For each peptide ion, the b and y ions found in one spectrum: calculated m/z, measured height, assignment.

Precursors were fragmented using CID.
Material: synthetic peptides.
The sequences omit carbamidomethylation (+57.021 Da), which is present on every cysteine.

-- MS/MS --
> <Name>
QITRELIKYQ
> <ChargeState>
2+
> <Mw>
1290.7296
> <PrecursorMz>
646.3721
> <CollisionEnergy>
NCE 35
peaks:
mz 242.150 rel 2 annotation b(2)
mz 310.140 rel 39 annotation y(2)
mz 332.705 rel 1 annotation y(5)^2
mz 343.198 rel 1 annotation b(3)
mz 371.216 rel 1 annotation b(6)^2
mz 397.226 rel 1 annotation y(6)^2
mz 427.758 rel 1 annotation b(7)^2
mz 438.235 rel 34 annotation y(3)
mz 475.277 rel 1 annotation y(7)^2
mz 491.806 rel 6 annotation b(8)^2
mz 499.299 rel 3 annotation b(4)
mz 525.801 rel 3 annotation y(8)^2
mz 551.319 rel 14 annotation y(4)
mz 573.338 rel 100 annotation b(9)^2
mz 582.343 rel 7 annotation y(9)^2
mz 628.341 rel 21 annotation b(5)
mz 664.403 rel 2 annotation y(5)
mz 741.425 rel 15 annotation b(6)
mz 793.445 rel 1 annotation y(6)
mz 854.509 rel 60 annotation b(7)
mz 949.547 rel 1 annotation y(7)
mz 982.604 rel 60 annotation b(8)
mz 1050.594 rel 5 annotation y(8)
mz 1145.668 rel 8 annotation b(9)
mz 1163.678 rel 1 annotation y(9)

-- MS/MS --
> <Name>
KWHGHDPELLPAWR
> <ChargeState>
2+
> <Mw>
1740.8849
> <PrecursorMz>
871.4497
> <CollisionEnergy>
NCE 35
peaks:
mz 315.182 rel 1 annotation b(2)
mz 361.198 rel 1 annotation y(2)
mz 432.235 rel 1 annotation y(3)
mz 452.240 rel 4 annotation b(3)
mz 491.279 rel 1 annotation y(8)^2
mz 494.225 rel 1 annotation b(8)^2
mz 509.262 rel 3 annotation b(4)
mz 529.288 rel 17 annotation y(4)
mz 607.309 rel 1 annotation b(10)^2
mz 617.322 rel 4 annotation y(10)^2
mz 642.372 rel 5 annotation y(5)
mz 645.833 rel 2 annotation y(11)^2
mz 646.321 rel 7 annotation b(5)
mz 655.836 rel 1 annotation b(11)^2
mz 691.354 rel 1 annotation b(12)^2
mz 714.363 rel 29 annotation y(12)^2
mz 755.456 rel 6 annotation y(6)
mz 761.348 rel 58 annotation b(6)
mz 784.394 rel 1 annotation b(13)^2
mz 807.402 rel 24 annotation y(13)^2
mz 858.401 rel 1 annotation b(7)
mz 884.499 rel 1 annotation y(7)
mz 981.552 rel 100 annotation y(8)
mz 987.443 rel 3 annotation b(8)
mz 1096.579 rel 9 annotation y(9)
mz 1100.527 rel 3 annotation b(9)
mz 1213.611 rel 11 annotation b(10)
mz 1233.637 rel 6 annotation y(10)
mz 1290.659 rel 13 annotation y(11)
mz 1310.664 rel 1 annotation b(11)
mz 1381.701 rel 1 annotation b(12)
mz 1427.718 rel 3 annotation y(12)
mz 1567.781 rel 2 annotation b(13)
mz 1613.797 rel 1 annotation y(13)

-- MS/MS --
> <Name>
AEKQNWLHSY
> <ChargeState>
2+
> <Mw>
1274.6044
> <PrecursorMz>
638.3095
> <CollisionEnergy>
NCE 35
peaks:
mz 182.081 rel 1 annotation y(1)
mz 201.087 rel 1 annotation b(2)
mz 269.113 rel 5 annotation y(2)
mz 286.145 rel 1 annotation b(5)^2
mz 329.182 rel 20 annotation b(3)
mz 353.171 rel 1 annotation y(5)^2
mz 379.185 rel 1 annotation b(6)^2
mz 406.172 rel 19 annotation y(3)
mz 410.193 rel 1 annotation y(6)^2
mz 435.727 rel 1 annotation b(7)^2
mz 457.241 rel 13 annotation b(4)
mz 474.222 rel 100 annotation y(7)^2
mz 504.257 rel 24 annotation b(8)^2
mz 519.256 rel 16 annotation y(4)
mz 538.270 rel 47 annotation y(8)^2
mz 547.773 rel 76 annotation b(9)^2
mz 571.283 rel 5 annotation b(5)
mz 602.791 rel 4 annotation y(9)^2
mz 705.336 rel 8 annotation y(5)
mz 757.363 rel 9 annotation b(6)
mz 819.378 rel 12 annotation y(6)
mz 870.447 rel 15 annotation b(7)
mz 947.437 rel 49 annotation y(7)
mz 1007.506 rel 7 annotation b(8)
mz 1075.532 rel 4 annotation y(8)
mz 1094.538 rel 3 annotation b(9)
mz 1204.575 rel 1 annotation y(9)

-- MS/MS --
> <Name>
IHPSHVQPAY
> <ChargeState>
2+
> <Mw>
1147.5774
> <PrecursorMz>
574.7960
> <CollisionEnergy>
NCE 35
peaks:
mz 182.081 rel 1 annotation y(1)
mz 251.150 rel 50 annotation b(2)
mz 253.118 rel 3 annotation y(2)
mz 348.203 rel 1 annotation b(3)
mz 350.171 rel 55 annotation y(3)
mz 400.214 rel 5 annotation b(7)^2
mz 401.198 rel 1 annotation y(7)^2
mz 435.235 rel 1 annotation b(4)
mz 448.741 rel 7 annotation b(8)^2
mz 449.725 rel 1 annotation y(8)^2
mz 478.230 rel 5 annotation y(4)
mz 484.259 rel 61 annotation b(9)^2
mz 518.254 rel 7 annotation y(9)^2
mz 577.298 rel 1 annotation y(5)
mz 671.362 rel 9 annotation b(6)
mz 714.357 rel 1 annotation y(6)
mz 799.421 rel 85 annotation b(7)
mz 801.389 rel 2 annotation y(7)
mz 896.474 rel 1 annotation b(8)
mz 898.442 rel 100 annotation y(8)
mz 967.511 rel 1 annotation b(9)
mz 1035.501 rel 1 annotation y(9)

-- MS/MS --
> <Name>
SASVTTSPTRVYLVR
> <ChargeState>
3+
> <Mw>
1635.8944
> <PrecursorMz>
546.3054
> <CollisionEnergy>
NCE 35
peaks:
mz 159.076 rel 2 annotation b(2)
mz 175.119 rel 1 annotation y(1)
mz 194.139 rel 1 annotation y(3)^2
mz 246.108 rel 3 annotation b(3)
mz 274.187 rel 1 annotation y(2)
mz 275.671 rel 1 annotation y(4)^2
mz 325.205 rel 1 annotation y(5)^2
mz 345.177 rel 4 annotation b(4)
mz 387.271 rel 1 annotation y(3)
mz 403.256 rel 1 annotation y(6)^2
mz 446.225 rel 4 annotation b(5)
mz 453.780 rel 1 annotation y(7)^2
mz 502.306 rel 5 annotation y(8)^2
mz 545.822 rel 1 annotation y(9)^2
mz 550.335 rel 1 annotation y(4)
mz 596.346 rel 18 annotation y(10)^2
mz 625.822 rel 3 annotation b(12)^2
mz 634.304 rel 1 annotation b(7)
mz 646.870 rel 95 annotation y(11)^2
mz 649.403 rel 2 annotation y(5)
mz 682.364 rel 1 annotation b(13)^2
mz 696.404 rel 39 annotation y(12)^2
mz 731.357 rel 6 annotation b(8)
mz 731.899 rel 2 annotation b(14)^2
mz 739.920 rel 100 annotation y(13)^2
mz 775.438 rel 1 annotation y(14)^2
mz 805.504 rel 1 annotation y(6)
mz 832.405 rel 1 annotation b(9)
mz 906.552 rel 1 annotation y(7)
mz 988.506 rel 1 annotation b(10)
mz 1003.605 rel 1 annotation y(8)
mz 1087.574 rel 1 annotation b(11)

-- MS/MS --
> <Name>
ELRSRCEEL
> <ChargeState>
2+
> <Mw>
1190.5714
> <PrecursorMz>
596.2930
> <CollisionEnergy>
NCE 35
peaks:
mz 243.134 rel 3 annotation b(2)
mz 261.145 rel 1 annotation y(2)
mz 321.688 rel 2 annotation b(5)^2
mz 397.179 rel 1 annotation y(6)^2
mz 399.235 rel 2 annotation b(3)
mz 401.703 rel 7 annotation b(6)^2
mz 466.224 rel 21 annotation b(7)^2
mz 475.230 rel 18 annotation y(7)^2
mz 486.267 rel 2 annotation b(4)
mz 530.746 rel 44 annotation b(8)^2
mz 531.772 rel 100 annotation y(8)^2
mz 550.218 rel 1 annotation y(4)
mz 642.368 rel 1 annotation b(5)
mz 706.319 rel 1 annotation y(5)
mz 793.351 rel 6 annotation y(6)
mz 802.399 rel 1 annotation b(6)
mz 931.441 rel 1 annotation b(7)
mz 1062.536 rel 1 annotation y(8)

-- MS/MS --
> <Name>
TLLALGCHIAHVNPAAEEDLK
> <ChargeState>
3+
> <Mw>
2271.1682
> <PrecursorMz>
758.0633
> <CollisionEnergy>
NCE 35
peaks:
mz 215.139 rel 1 annotation b(2)
mz 260.197 rel 11 annotation y(2)
mz 317.158 rel 1 annotation y(5)^2
mz 328.223 rel 8 annotation b(3)
mz 375.224 rel 2 annotation y(3)
mz 388.195 rel 1 annotation y(7)^2
mz 399.260 rel 10 annotation b(4)
mz 436.722 rel 5 annotation y(8)^2
mz 490.273 rel 1 annotation b(9)^2
mz 504.266 rel 5 annotation y(4)
mz 512.344 rel 7 annotation b(5)
mz 543.277 rel 2 annotation y(10)^2
mz 569.366 rel 2 annotation b(6)
mz 594.321 rel 18 annotation b(11)^2
mz 611.807 rel 7 annotation y(11)^2
mz 633.309 rel 3 annotation y(5)
mz 643.856 rel 11 annotation b(12)^2
mz 647.325 rel 4 annotation y(12)^2
mz 700.877 rel 36 annotation b(13)^2
mz 703.867 rel 14 annotation y(13)^2
mz 704.346 rel 14 annotation y(6)
mz 729.396 rel 4 annotation b(7)
mz 749.403 rel 23 annotation b(14)^2
mz 772.397 rel 8 annotation y(14)^2
mz 775.383 rel 6 annotation y(7)
mz 820.440 rel 5 annotation b(16)^2
mz 852.412 rel 13 annotation y(15)^2
mz 866.455 rel 4 annotation b(8)
mz 872.436 rel 30 annotation y(8)
mz 880.923 rel 100 annotation y(16)^2
mz 884.962 rel 9 annotation b(17)^2
mz 937.465 rel 59 annotation y(17)^2
mz 949.483 rel 7 annotation b(18)^2
mz 972.983 rel 82 annotation y(18)^2
mz 979.539 rel 5 annotation b(9)
mz 986.479 rel 21 annotation y(9)
mz 1006.997 rel 72 annotation b(19)^2
mz 1029.526 rel 76 annotation y(19)^2
mz 1050.576 rel 7 annotation b(10)
mz 1063.539 rel 13 annotation b(20)^2
mz 1085.547 rel 7 annotation y(10)
mz 1187.635 rel 4 annotation b(11)
mz 1222.606 rel 3 annotation y(11)
mz 1286.704 rel 1 annotation b(12)
mz 1293.643 rel 2 annotation y(12)
mz 1400.747 rel 2 annotation b(13)
mz 1406.727 rel 1 annotation y(13)

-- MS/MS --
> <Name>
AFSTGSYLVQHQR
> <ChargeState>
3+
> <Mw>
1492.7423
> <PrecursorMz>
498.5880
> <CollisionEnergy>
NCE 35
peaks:
mz 152.092 rel 1 annotation y(2)^2
mz 175.119 rel 1 annotation y(1)
mz 219.113 rel 10 annotation b(2)
mz 284.651 rel 1 annotation y(4)^2
mz 303.178 rel 1 annotation y(2)
mz 306.145 rel 1 annotation b(3)
mz 334.185 rel 1 annotation y(5)^2
mz 390.727 rel 1 annotation y(6)^2
mz 407.193 rel 1 annotation b(4)
mz 440.236 rel 1 annotation y(3)
mz 464.214 rel 1 annotation b(5)
mz 472.259 rel 1 annotation y(7)^2
mz 515.775 rel 1 annotation y(8)^2
mz 544.286 rel 10 annotation y(9)^2
mz 551.246 rel 1 annotation b(6)
mz 568.295 rel 1 annotation y(4)
mz 594.810 rel 9 annotation y(10)^2
mz 638.326 rel 100 annotation y(11)^2
mz 660.323 rel 1 annotation b(12)^2
mz 667.363 rel 1 annotation y(5)
mz 711.860 rel 2 annotation y(12)^2
mz 714.309 rel 1 annotation b(7)
mz 780.448 rel 1 annotation y(6)
mz 827.393 rel 1 annotation b(8)
mz 926.462 rel 1 annotation b(9)
mz 943.511 rel 1 annotation y(7)
mz 1054.520 rel 1 annotation b(10)
mz 1087.564 rel 1 annotation y(9)

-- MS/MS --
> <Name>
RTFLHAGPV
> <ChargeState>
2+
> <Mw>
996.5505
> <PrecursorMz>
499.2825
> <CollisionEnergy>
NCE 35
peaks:
mz 215.139 rel 78 annotation y(2)
mz 258.156 rel 2 annotation b(2)
mz 272.160 rel 26 annotation y(3)
mz 297.174 rel 6 annotation y(6)^2
mz 328.187 rel 24 annotation b(5)^2
mz 343.198 rel 23 annotation y(4)
mz 363.706 rel 14 annotation b(6)^2
mz 392.217 rel 44 annotation b(7)^2
mz 405.224 rel 4 annotation b(3)
mz 421.232 rel 1 annotation y(8)^2
mz 440.743 rel 18 annotation b(8)^2
mz 480.257 rel 18 annotation y(5)
mz 518.309 rel 29 annotation b(4)
mz 593.341 rel 3 annotation y(6)
mz 655.367 rel 100 annotation b(5)
mz 726.405 rel 65 annotation b(6)
mz 740.409 rel 2 annotation y(7)
mz 783.426 rel 67 annotation b(7)
mz 841.457 rel 3 annotation y(8)

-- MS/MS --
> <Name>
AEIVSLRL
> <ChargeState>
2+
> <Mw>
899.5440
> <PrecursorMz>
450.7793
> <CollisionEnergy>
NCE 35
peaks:
mz 132.102 rel 4 annotation y(1)
mz 201.087 rel 56 annotation b(2)
mz 288.203 rel 12 annotation y(2)
mz 294.197 rel 1 annotation y(5)^2
mz 314.171 rel 51 annotation b(3)
mz 350.739 rel 31 annotation y(6)^2
mz 385.232 rel 81 annotation b(7)^2
mz 401.287 rel 21 annotation y(3)
mz 413.239 rel 51 annotation b(4)
mz 415.261 rel 10 annotation y(7)^2
mz 488.319 rel 78 annotation y(4)
mz 500.271 rel 15 annotation b(5)
mz 587.388 rel 100 annotation y(5)
mz 613.356 rel 6 annotation b(6)
mz 700.472 rel 99 annotation y(6)
mz 769.457 rel 31 annotation b(7)
mz 829.514 rel 1 annotation y(7)

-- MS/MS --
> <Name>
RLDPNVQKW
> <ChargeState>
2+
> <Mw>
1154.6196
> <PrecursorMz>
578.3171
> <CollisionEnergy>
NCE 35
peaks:
mz 205.097 rel 5 annotation y(1)
mz 270.192 rel 3 annotation b(2)
mz 333.192 rel 16 annotation y(2)
mz 348.195 rel 3 annotation b(6)^2
mz 385.219 rel 100 annotation b(3)
mz 386.211 rel 12 annotation y(6)^2
mz 412.225 rel 1 annotation b(7)^2
mz 461.251 rel 6 annotation y(3)
mz 476.272 rel 5 annotation b(8)^2
mz 482.272 rel 2 annotation b(4)
mz 500.267 rel 1 annotation y(8)^2
mz 560.319 rel 26 annotation y(4)
mz 596.315 rel 15 annotation b(5)
mz 674.362 rel 1 annotation y(5)
mz 695.383 rel 35 annotation b(6)
mz 771.415 rel 72 annotation y(6)
mz 823.442 rel 82 annotation b(7)
mz 886.442 rel 1 annotation y(7)
mz 951.537 rel 20 annotation b(8)
mz 999.526 rel 1 annotation y(8)